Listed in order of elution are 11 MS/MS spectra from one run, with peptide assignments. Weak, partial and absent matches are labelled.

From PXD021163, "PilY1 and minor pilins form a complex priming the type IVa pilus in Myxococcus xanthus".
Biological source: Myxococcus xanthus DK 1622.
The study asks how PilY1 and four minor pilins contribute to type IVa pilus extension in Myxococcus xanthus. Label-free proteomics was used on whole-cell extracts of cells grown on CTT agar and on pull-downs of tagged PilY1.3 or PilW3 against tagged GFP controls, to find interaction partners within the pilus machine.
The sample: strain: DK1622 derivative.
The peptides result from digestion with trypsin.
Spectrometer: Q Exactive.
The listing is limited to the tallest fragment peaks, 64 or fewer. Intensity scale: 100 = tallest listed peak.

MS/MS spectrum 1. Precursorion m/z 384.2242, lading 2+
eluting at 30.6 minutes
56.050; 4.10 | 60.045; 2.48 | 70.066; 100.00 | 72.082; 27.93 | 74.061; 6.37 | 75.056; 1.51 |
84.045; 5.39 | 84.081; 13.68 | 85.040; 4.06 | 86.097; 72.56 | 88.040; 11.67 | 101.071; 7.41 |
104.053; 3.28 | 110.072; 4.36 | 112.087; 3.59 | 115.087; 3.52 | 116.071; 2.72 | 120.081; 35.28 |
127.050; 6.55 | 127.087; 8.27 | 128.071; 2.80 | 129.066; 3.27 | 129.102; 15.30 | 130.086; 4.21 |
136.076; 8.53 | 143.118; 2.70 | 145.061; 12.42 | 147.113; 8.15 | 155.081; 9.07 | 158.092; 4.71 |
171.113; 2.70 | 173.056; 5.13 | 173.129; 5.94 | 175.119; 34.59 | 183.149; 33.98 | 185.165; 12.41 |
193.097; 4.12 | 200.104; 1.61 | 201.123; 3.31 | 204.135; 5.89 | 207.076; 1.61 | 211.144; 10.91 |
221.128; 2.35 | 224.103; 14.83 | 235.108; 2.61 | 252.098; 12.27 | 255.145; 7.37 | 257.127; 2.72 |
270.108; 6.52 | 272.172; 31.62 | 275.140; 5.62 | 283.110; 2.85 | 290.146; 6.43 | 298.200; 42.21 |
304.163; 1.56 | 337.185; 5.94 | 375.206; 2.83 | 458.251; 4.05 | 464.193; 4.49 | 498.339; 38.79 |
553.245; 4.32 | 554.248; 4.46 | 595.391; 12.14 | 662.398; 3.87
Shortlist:
  DGPILPR [0.90]
Interpreted peaks: 175.119 y1; 272.172 y2; 498.339 y4; 595.391 y5; 298.200 y5²⁺; 173.056 b2; 270.108 b3; 158.092 y1-NH3; 255.145 y2-NH3; 252.098 b3-H2O; 88.040 a1; 145.061 a2; 127.087 internal GP-CO; 155.081 internal GP; 183.149 internal PI-CO; 211.144 internal PI; 70.066 Imm-P; 86.097 Imm-L/I; 112.087 Imm-R-NH3

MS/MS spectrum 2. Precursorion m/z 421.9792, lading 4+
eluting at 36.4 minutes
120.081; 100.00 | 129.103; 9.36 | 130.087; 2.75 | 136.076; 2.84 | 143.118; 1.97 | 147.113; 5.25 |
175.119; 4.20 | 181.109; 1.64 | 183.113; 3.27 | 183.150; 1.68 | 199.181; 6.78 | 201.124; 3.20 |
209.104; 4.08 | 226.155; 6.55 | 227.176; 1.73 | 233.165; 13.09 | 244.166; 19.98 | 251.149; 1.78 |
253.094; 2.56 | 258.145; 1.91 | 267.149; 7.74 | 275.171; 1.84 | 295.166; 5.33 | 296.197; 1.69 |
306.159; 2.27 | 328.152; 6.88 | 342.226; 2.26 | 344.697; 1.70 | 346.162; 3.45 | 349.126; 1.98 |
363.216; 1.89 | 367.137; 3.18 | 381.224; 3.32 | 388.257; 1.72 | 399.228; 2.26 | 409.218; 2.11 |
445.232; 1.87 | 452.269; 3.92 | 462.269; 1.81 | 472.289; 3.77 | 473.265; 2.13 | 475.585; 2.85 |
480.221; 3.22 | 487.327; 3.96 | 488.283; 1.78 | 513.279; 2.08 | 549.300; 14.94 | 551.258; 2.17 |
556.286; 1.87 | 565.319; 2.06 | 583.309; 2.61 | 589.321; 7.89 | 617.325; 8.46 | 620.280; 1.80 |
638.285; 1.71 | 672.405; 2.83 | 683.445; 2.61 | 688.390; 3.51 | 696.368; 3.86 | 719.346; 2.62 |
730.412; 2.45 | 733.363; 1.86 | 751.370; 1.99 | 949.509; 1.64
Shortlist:
  FLNDHLASVVHAHPK [0.99]
Interpreted peaks: 147.113 y1; 244.166 y2; 381.224 y3; 589.321 y5; 295.166 y5²⁺; 688.390 y6; 344.697 y6²⁺; 473.265 y9²⁺; 399.228 y11³⁺; 475.585 y13³⁺; 513.279 y14³⁺; 617.325 b11²⁺; 129.103 y1-H2O; 130.087 y1-NH3; 226.155 y2-H2O; 363.216 y3-H2O; 233.165 a2; 181.109 internal HA-CO; 209.104 internal HA; 251.149 internal HL; 253.094 internal DH; 258.145 internal ASV; 346.162 internal HAH; 367.137 internal NDH; 409.218 internal HLAS; 445.232 internal VHAH; 480.221 internal LNDH; 120.081 Imm-F
Apparently also in the isolation window: DKPLEPVVIQK (3+, m/z 422.59): 275.171 y2; 388.257 y3; 487.327 y4; 583.309 b5; 683.445 y6

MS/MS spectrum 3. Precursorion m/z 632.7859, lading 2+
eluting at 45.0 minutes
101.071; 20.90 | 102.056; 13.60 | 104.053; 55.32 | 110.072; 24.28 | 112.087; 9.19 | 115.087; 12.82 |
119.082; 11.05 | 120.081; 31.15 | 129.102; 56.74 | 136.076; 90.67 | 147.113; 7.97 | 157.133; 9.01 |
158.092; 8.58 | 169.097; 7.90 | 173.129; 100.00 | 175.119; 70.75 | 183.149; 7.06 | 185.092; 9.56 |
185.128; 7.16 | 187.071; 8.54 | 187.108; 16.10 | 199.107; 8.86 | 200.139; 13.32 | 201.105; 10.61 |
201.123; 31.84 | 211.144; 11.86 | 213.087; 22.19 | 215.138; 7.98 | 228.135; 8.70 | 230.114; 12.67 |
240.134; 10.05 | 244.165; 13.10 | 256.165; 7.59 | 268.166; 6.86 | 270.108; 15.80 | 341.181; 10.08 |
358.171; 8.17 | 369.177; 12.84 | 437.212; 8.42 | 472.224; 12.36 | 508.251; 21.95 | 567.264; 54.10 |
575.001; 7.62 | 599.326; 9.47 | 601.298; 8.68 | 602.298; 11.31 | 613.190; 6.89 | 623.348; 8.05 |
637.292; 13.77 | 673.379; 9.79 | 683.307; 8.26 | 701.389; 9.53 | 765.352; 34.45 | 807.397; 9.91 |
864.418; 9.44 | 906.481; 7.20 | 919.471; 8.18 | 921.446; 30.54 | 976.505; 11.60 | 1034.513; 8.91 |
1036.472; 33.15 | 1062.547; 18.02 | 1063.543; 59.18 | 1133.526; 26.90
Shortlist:
  MPDGVQEAFDR [0.99]
Interpreted peaks: 175.119 y1; 437.212 y3; 508.251 y4; 637.292 y5; 765.352 y6; 864.418 y7; 921.446 y8; 1036.472 y9; 1133.526 y10; 567.264 y10²⁺; 158.092 y1-NH3; 201.105 a2; 270.108 internal PDG; 369.177 internal PDGV; 101.071 Imm-Q; 102.056 Imm-E; 104.053 Imm-M; 112.087 Imm-R-NH3; 120.081 Imm-F

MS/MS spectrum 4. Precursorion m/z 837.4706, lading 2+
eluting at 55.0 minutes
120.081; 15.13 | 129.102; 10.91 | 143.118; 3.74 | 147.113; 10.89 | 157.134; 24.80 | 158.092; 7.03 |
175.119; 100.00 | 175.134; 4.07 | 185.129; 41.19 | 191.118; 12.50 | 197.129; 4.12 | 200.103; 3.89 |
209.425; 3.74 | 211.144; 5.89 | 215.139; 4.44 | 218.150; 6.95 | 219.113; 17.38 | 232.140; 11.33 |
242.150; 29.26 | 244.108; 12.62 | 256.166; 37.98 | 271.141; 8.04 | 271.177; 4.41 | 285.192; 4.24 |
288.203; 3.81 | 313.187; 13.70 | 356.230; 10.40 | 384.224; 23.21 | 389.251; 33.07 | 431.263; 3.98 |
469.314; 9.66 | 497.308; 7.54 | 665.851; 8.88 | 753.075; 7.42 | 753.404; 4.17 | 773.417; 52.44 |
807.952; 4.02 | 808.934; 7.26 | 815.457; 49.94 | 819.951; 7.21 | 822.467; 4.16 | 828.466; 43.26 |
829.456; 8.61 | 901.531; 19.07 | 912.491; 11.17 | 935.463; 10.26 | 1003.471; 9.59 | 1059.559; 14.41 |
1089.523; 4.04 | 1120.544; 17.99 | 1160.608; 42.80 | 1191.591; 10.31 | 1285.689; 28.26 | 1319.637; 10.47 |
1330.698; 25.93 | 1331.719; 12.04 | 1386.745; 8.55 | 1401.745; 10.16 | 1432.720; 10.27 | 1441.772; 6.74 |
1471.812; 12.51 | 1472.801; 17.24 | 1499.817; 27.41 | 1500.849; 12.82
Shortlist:
  ALAAGITFRPASETIR [0.99]
Interpreted peaks: 175.119 y1; 288.203 y2; 389.251 y3; 773.417 y7; 185.129 b2; 256.166 b3; 384.224 b5; 497.308 b6; 901.531 b9; 1285.689 b13; 1386.745 b14; 1499.817 b15; 158.092 y1-NH3; 271.177 y2-NH3; 912.491 y8-NH3; 1059.559 y9-NH3; 1160.608 y10-NH3; 1401.745 y13-NH3; 1471.812 y14-H2O; 157.134 a2; 356.230 a5; 469.314 a6; 828.466 parent-H2O²⁺; 197.129 internal IT-H2O; 200.103 internal AAG; 215.139 internal IT; 313.187 internal LAAG; 120.081 Imm-F
Apparently also in the isolation window: LQIGAAGQSSAIEMAAR (2+, m/z 837.43): 242.150 b2; 935.463 y9; 1120.544 y11; 1319.637 y14; 1432.720 y15

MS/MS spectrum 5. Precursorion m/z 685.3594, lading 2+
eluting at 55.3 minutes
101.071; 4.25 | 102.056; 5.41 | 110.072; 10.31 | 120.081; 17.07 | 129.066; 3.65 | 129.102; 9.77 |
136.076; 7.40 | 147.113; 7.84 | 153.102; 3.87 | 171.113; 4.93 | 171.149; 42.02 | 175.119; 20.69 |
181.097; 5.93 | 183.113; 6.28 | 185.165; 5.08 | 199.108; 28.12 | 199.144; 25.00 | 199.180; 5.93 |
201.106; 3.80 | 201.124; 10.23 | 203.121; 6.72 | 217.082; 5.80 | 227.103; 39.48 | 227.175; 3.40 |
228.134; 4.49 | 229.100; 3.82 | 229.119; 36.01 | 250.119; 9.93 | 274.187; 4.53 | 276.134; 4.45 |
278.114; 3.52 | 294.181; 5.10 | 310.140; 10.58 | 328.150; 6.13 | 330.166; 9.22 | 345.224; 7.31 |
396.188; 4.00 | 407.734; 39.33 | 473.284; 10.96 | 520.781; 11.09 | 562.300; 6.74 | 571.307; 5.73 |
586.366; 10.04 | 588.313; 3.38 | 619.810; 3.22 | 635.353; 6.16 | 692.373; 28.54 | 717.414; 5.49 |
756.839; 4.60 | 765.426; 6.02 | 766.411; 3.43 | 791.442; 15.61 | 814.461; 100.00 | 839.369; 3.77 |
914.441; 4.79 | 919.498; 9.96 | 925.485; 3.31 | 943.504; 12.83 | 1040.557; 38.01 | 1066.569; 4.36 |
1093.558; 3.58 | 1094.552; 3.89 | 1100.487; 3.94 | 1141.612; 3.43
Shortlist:
  LDTPEPMIQAVR [0.99]
Interpreted peaks: 175.119 y1; 274.187 y2; 345.224 y3; 473.284 y4; 586.366 y5; 717.414 y6; 814.461 y7; 407.734 y7²⁺; 943.504 y8; 1040.557 y9; 520.781 y9²⁺; 1141.612 y10; 571.307 y10²⁺; 229.119 b2; 330.166 b3; 925.485 y8-H2O; 562.300 y10-H2O²⁺; 619.810 y11-H2O²⁺; 201.124 a2; 171.113 internal AV; 181.097 internal TP-H2O; 199.108 internal TP; 201.106 internal PM-CO; 217.082 internal DT; 227.103 internal PE; 229.100 internal PM; 310.140 internal TPE-H2O; 328.150 internal TPE; 101.071 Imm-Q; 102.056 Imm-E

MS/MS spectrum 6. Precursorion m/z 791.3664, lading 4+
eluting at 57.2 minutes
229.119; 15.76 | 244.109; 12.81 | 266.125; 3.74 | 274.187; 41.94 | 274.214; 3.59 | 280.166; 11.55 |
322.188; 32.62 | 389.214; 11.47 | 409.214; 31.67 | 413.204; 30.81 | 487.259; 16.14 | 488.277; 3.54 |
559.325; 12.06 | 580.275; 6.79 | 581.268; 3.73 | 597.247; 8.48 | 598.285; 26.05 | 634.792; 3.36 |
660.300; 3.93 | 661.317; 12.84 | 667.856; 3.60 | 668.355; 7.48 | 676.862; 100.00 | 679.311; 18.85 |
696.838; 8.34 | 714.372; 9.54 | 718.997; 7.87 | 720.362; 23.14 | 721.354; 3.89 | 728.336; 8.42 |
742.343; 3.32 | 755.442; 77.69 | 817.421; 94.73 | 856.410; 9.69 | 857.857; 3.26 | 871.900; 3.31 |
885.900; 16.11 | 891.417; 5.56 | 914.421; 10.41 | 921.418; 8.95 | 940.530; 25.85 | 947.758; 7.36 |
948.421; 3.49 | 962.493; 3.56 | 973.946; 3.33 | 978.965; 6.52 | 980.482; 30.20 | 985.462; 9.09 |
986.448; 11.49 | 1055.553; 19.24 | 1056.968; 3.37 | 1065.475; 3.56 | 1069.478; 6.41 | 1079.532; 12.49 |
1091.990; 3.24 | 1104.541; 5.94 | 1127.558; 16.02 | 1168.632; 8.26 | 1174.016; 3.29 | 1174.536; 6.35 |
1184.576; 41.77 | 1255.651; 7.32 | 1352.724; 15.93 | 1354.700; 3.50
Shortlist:
  AHLC(+57.02)DFREPQQTTADAHGFYPPTEAFR [0.90]
Interpreted peaks: 720.362 y6; 817.421 y7; 409.214 y7²⁺; 980.482 y8; 1127.558 y9; 1184.576 y10; 661.317 y11²⁺; 696.838 y12²⁺; 985.462 y25³⁺; 322.188 b3; 597.247 b5; 742.343 b12²⁺; 885.900 b15²⁺; 921.418 b16²⁺; 660.300 b17³⁺; 679.311 b18³⁺; 1091.990 b19²⁺; 728.336 b19³⁺; 947.758 b25³⁺; 266.125 internal AHG
Apparently also in the isolation window: EVPSLDGQPVAVDVR (2+, m/z 790.92): 229.119 b2; 274.187 y2; 389.214 y3; 413.204 b4; 559.325 y5; 755.442 y7; 1055.553 y10; 1168.632 y11; 1352.724 y13

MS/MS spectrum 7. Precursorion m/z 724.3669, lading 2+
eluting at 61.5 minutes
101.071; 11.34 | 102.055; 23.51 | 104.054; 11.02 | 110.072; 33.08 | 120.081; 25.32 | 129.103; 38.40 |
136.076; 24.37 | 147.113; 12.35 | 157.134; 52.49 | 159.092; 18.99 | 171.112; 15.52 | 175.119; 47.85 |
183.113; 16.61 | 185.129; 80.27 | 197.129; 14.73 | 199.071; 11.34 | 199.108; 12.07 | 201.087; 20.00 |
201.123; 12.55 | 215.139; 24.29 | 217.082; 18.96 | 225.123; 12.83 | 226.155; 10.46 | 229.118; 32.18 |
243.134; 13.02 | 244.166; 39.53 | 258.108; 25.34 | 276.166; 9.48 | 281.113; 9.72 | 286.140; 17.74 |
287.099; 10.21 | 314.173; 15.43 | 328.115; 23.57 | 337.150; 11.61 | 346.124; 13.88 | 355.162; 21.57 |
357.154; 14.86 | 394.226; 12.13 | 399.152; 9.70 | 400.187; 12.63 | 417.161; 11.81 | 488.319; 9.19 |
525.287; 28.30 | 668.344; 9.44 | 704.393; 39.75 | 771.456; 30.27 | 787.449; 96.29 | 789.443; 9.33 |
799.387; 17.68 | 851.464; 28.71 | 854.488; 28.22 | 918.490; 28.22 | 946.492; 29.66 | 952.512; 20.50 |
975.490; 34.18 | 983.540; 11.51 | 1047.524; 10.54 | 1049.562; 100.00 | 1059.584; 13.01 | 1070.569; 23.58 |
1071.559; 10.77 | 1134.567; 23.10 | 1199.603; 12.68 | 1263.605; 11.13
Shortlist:
  IAESEMPALM(+15.99)AIR [0.95]
Interpreted peaks: 175.119 y1; 787.449 y7; 394.226 y7²⁺; 918.490 y8; 1047.524 y9; 1134.567 y10; 1263.605 y11; 185.129 b2; 314.173 b3; 854.488 y8-CH4SO; 983.540 y9-CH4SO; 1070.569 y10-CH4SO; 1199.603 y11-CH4SO; 157.134 a2; 328.115 internal ESE-H2O; 346.124 internal ESE; 417.161 internal AESE; 102.055 Imm-E; 104.054 Imm-M

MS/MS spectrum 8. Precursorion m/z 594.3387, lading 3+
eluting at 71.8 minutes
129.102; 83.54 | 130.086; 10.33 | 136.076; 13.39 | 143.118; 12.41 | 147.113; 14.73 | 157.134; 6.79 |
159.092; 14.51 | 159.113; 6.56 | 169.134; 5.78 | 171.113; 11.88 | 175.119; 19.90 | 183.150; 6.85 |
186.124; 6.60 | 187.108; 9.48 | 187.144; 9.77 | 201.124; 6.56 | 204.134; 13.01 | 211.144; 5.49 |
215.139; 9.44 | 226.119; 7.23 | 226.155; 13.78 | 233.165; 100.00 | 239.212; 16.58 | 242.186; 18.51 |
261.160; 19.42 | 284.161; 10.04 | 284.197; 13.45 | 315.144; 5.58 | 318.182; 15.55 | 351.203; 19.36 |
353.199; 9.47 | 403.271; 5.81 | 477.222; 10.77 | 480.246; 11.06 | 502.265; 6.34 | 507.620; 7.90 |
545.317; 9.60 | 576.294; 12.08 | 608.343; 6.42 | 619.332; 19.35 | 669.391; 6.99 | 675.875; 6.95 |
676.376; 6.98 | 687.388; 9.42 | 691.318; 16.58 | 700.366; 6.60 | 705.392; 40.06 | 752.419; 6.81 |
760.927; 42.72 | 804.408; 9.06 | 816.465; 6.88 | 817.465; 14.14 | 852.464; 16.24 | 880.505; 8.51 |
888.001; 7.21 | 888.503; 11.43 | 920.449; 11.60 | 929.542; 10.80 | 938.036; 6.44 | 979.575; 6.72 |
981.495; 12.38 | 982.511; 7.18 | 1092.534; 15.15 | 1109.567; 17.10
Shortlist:
  FLGLLKQEFPKEFGK [0.50]
  FLGILKQEFPKEFGK [0.50]
Interpreted peaks (best match): 147.113 y1; 204.134 y2; 351.203 y3; 480.246 y4; 608.343 y5; 705.392 y6; 353.199 y6²⁺; 852.464 y7; 981.495 y8; 1109.567 y9; 619.332 y10²⁺; 675.875 y11²⁺; 760.927 y13²⁺; 507.620 y13³⁺; 817.465 y14²⁺; 545.317 y14³⁺; 261.160 b2; 318.182 b3; 929.542 b8; 129.102 y1-H2O; 130.086 y1-NH3; 186.124 y2-H2O; 187.108 y2-NH3; 687.388 y6-H2O; 1092.534 y9-NH3; 752.419 y13-NH3²⁺; 233.165 a2; 143.118 internal LG-CO; 171.113 internal LG; 226.155 internal PK; 242.186 internal LK; 284.197 internal LGL; 502.265 internal EFPK; 676.376 y11²⁺ isotope

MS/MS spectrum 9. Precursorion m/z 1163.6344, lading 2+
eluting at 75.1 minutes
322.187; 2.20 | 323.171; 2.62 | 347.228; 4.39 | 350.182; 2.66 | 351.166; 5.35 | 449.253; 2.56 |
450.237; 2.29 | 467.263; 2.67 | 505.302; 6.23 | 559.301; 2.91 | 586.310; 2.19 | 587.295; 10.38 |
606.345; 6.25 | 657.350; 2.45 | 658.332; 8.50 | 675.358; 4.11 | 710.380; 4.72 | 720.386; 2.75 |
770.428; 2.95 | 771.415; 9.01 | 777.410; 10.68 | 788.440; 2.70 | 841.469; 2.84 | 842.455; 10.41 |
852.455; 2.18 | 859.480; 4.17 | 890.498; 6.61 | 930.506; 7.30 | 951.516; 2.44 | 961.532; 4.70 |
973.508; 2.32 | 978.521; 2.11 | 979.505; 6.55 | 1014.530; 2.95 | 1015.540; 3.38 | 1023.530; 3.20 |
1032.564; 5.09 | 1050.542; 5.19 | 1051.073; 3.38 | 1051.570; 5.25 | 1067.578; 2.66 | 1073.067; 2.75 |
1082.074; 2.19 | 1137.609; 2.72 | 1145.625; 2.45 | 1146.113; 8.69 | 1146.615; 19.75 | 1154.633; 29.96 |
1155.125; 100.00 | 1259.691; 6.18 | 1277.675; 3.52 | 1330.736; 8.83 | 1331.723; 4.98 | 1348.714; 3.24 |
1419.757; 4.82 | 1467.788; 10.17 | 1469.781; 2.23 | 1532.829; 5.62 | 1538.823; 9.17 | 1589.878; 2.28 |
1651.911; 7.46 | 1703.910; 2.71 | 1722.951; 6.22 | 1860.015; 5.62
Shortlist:
  QPAAVHALAHAINAALGNTGTTVK [0.99]
Interpreted peaks: 347.228 y3; 505.302 y5; 606.345 y6; 720.386 y7; 777.410 y8; 890.498 y9; 961.532 y10; 1032.564 y11; 1146.615 y12; 1259.691 y13; 1330.736 y14; 1467.788 y15; 1538.823 y16; 1651.911 y17; 1722.951 y18; 1860.015 y19; 930.506 y19²⁺; 1051.073 y22²⁺; 467.263 b5; 675.358 b7; 788.440 b8; 859.480 b9; 1067.578 b11; 1015.540 y11-NH3; 350.182 b4-H2O; 351.166 b4-NH3; 449.253 b5-H2O; 450.237 b5-NH3; 586.310 b6-H2O; 587.295 b6-NH3; 657.350 b7-H2O; 658.332 b7-NH3; 770.428 b8-H2O; 771.415 b8-NH3; 841.469 b9-H2O; 842.455 b9-NH3; 978.521 b10-H2O; 979.505 b10-NH3; 1050.542 b11-NH3; 1277.675 b13-NH3; 1348.714 b14-NH3; 1419.757 b15-NH3; 710.380 b15-NH3²⁺; 1532.829 b16-NH3; 1589.878 b17-NH3; 1703.910 b18-NH3; 852.455 b18-NH3²⁺; 1082.074 b23-NH3²⁺; 1154.633 parent-H2O²⁺; 1155.125 parent-NH3²⁺; 322.187 internal HAL; 1051.570 y22²⁺ isotope

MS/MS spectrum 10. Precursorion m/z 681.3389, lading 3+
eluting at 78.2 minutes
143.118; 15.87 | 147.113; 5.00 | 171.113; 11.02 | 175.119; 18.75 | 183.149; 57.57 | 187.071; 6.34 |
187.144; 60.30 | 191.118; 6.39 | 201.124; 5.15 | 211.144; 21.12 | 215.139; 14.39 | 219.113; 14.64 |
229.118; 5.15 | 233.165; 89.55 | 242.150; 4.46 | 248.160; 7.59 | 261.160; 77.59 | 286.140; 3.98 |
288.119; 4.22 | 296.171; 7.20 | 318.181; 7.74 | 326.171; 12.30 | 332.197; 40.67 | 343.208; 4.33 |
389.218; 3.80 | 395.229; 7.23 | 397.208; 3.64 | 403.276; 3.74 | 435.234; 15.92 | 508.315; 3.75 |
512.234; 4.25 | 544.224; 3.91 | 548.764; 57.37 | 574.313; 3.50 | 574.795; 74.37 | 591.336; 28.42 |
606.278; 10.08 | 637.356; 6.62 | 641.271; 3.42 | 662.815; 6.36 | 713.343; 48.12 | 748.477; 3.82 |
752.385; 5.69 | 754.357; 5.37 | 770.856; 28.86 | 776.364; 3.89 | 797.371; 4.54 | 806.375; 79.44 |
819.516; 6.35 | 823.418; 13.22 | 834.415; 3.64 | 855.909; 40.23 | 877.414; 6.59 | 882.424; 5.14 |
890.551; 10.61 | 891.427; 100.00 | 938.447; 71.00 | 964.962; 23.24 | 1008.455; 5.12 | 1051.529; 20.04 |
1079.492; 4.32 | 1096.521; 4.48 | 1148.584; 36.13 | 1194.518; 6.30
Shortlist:
  IFAVADTLDAMTSDRPYR [0.99]
Interpreted peaks: 175.119 y1; 435.234 y3; 591.336 y4; 296.171 y4²⁺; 1096.521 y9; 548.764 y9²⁺; 606.278 y10²⁺; 662.815 y11²⁺; 713.343 y12²⁺; 770.856 y13²⁺; 806.375 y14²⁺; 855.909 y15²⁺; 891.427 y16²⁺; 964.962 y17²⁺; 261.160 b2; 332.197 b3; 574.313 y4-NH3; 776.364 y6-NH3; 877.414 y7-NH3; 1008.455 y8-NH3; 1079.492 y9-NH3; 1194.518 y10-NH3; 797.371 y14-H2O²⁺; 882.424 y16-H2O²⁺; 233.165 a2; 143.118 internal AV-CO; 171.113 internal AV; 187.071 internal AD; 191.118 internal FA-CO; 201.124 internal LD-CO; 219.113 internal FA; 229.118 internal LD; 242.150 internal AVA; 286.140 internal VAD; 288.119 internal ADT; 318.181 internal FAV; 389.218 internal FAVA
Apparently also in the isolation window: TLPIDADELFTK (2+, m/z 681.86): 147.113 y1; 215.139 b2; 248.160 y2; 395.229 y3; 508.315 y4; 637.356 y5; 752.385 y6; 823.418 y7; 938.447 y8; 1051.529 y9; 1148.584 y10

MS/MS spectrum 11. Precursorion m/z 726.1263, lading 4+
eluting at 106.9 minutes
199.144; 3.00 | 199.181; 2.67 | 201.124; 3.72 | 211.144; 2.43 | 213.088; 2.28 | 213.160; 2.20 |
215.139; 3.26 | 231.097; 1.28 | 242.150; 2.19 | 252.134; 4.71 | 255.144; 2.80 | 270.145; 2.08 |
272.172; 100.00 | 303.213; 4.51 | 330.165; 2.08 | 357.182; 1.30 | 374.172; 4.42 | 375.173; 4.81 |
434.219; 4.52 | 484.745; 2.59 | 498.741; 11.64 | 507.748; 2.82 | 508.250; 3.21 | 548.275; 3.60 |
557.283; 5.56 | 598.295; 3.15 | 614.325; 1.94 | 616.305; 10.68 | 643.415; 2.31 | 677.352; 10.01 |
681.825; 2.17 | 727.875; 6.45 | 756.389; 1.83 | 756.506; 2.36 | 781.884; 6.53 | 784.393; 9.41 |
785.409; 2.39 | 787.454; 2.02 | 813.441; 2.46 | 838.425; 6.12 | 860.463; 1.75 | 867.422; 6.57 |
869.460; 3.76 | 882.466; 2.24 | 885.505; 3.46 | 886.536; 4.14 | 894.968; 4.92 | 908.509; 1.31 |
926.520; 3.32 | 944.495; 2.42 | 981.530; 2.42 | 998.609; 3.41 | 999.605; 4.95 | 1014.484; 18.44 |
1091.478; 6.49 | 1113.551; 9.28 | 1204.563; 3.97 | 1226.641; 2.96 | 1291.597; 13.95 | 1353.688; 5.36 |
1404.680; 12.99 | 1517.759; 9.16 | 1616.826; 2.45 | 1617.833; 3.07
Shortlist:
  RVSEGSPATEVILSLSTYYSAFRDPR [0.90]
Interpreted peaks: 272.172 y2; 681.825 y11²⁺; 781.884 y13²⁺; 838.425 y14²⁺; 894.968 y15²⁺; 944.495 y16²⁺; 616.305 b6; 357.182 b7²⁺; 784.393 b8; 1014.484 b10; 507.748 b10²⁺; 1113.551 b11; 557.283 b11²⁺; 1226.641 b12; 255.144 y2-NH3; 598.295 b6-H2O; 434.219 b9-H2O²⁺; 498.741 b10-H2O²⁺; 548.275 b11-H2O²⁺; 201.124 internal LS; 213.088 internal DP; 213.160 internal VI; 231.097 internal TE; 252.134 internal PAT-H2O; 270.145 internal PAT; 330.165 internal TEV; 508.250 b10²⁺ isotope